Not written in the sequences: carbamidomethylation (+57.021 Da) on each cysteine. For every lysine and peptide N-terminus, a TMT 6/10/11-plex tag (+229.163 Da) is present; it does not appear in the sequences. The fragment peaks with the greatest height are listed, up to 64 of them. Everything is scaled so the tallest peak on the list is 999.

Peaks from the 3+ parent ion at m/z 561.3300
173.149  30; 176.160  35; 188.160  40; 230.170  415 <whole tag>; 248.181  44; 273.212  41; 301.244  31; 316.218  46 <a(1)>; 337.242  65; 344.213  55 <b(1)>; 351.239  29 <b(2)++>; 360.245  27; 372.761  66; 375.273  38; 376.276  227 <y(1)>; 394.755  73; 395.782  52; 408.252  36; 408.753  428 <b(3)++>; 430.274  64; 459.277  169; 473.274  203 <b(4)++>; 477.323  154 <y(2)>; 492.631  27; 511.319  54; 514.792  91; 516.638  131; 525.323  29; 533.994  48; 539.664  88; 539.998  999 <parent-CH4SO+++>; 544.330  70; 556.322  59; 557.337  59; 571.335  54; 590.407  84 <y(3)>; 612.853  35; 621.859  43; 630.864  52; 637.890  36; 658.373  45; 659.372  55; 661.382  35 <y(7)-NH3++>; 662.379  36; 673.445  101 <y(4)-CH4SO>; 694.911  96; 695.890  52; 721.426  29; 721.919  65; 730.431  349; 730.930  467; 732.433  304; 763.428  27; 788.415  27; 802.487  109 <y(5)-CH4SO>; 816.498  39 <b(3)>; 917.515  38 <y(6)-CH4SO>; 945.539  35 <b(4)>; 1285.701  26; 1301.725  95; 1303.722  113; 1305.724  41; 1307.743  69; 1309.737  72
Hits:
- NKDEM[Oxidation]LTK 0.99
Mods: oxidation on M5; Chemical formula: C64[13C]12H131N14[15N]3O22S; Theoretical neutral mass: 1680.9689 Da; Error: -0.4 ppm; Bonds covered: 7 of 7; Observed mass: 1680.968 Da

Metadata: The material is from Rattus norvegicus. Conditions of this sample: material: whole brain. Proteins were digested with trypsin. The measurements used Orbitrap Fusion as the mass spectrometer and HCD for fragmentation.